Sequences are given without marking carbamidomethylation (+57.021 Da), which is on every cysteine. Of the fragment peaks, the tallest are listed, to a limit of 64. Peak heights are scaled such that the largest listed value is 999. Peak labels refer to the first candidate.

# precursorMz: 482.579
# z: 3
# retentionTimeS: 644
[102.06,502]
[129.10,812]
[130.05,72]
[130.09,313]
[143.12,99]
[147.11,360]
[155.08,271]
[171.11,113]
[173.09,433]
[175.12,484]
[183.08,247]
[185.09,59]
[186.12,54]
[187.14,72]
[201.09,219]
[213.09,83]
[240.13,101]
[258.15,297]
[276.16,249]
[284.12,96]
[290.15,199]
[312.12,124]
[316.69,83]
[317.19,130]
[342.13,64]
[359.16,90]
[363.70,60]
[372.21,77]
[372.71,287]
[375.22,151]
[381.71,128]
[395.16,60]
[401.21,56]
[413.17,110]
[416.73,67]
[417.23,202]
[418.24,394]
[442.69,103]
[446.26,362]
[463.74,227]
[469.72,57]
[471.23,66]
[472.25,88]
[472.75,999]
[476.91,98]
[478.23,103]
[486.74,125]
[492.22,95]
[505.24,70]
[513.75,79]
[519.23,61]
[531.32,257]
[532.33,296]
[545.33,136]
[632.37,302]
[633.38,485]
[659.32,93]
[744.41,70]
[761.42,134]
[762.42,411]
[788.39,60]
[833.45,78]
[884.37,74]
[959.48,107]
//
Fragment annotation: 102.06 [imm(E)]; 129.10 [y_1-H2O]; 130.09 [y_1-NH3]; 147.11 [y_1]; 258.15 [y_2-H2O]; 276.16 [y_2]; 342.13 [b_3-NH3]; 359.16 [b_3]; 375.22 [y_3]; 442.69 [b_8-NH3++]; 446.26 [y_4]; 476.91 [p-NH3+++]; 492.22 [b_9-NH3++]; 545.33 [y_5]; 659.32 [y_12++]; 884.37 [b_8-NH3]; 959.48 [y_9]
Candidate: KDDKGNENVAVEK
Match confidence: 0.99
Elemental formula: C59H100N18O24
Calculated monoisotopic mass: 1444.7158 Da
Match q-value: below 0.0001
Protein: Vacuolar protein sorting-associated protein 29 (FUG_LOCUS289779, A0A4U9ER56)
Location: 175-187
Species: Gibberella zeae
Order taken from the database: G5-N8
Another precursor seems to contribute: EAETLKDR/2 at m/z 481.25, with 175.12 [y_1]; 201.09 [b_2]; 290.15 [y_2]; 418.24 [y_3]; 531.32 [y_4]; 632.37 [y_5]; 761.42 [y_6]

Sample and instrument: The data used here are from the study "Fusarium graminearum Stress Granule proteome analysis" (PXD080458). Organism: Fusarium graminearum. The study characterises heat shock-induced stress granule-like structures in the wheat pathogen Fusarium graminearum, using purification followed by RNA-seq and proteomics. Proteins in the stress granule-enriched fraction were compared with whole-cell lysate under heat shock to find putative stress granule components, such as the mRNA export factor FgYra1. Sample details: extract: stress granule-enriched fraction. Digestion of the proteins employed trypsin. Run on Q Exactive.